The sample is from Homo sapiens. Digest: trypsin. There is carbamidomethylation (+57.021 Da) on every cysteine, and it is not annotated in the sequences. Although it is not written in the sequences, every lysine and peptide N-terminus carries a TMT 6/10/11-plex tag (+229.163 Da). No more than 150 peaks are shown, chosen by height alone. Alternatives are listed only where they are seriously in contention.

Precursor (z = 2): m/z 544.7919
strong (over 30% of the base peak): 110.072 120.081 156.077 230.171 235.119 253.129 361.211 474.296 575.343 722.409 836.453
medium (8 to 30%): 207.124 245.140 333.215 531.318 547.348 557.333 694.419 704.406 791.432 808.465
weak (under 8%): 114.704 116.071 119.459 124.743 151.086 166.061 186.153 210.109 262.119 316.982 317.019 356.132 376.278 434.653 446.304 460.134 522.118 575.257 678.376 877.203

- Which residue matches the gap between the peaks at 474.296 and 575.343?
  With a residue mass of 101.048, threonine (T) matches the gap of 101.047.

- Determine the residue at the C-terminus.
  Histidine, symbol H.

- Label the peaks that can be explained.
  156.077: y1+
575.343: b3+
235.119: y2-H2O+
110.072: imm H
361.211: b1+
474.296: b2+
120.081: imm F
253.129: y2+
230.171: cleaved tag
722.409: b4+
836.453: b5+
557.333: b3-H2O+
333.215: a1+
694.419: a4+
704.406: b4-H2O+
547.348: a3+
446.304: a2+
262.119: internal FN

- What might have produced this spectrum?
  #1 MLTFNPH | 98%

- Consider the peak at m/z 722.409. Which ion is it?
  The peak at m/z 722.409 is the ion b4+, which here means the first 4 residues (MLTF), charge 1+.

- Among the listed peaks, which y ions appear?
  y1 and y2.

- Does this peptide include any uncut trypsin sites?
  None present.

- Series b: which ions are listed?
  b1, b2, b3, b4 and b5.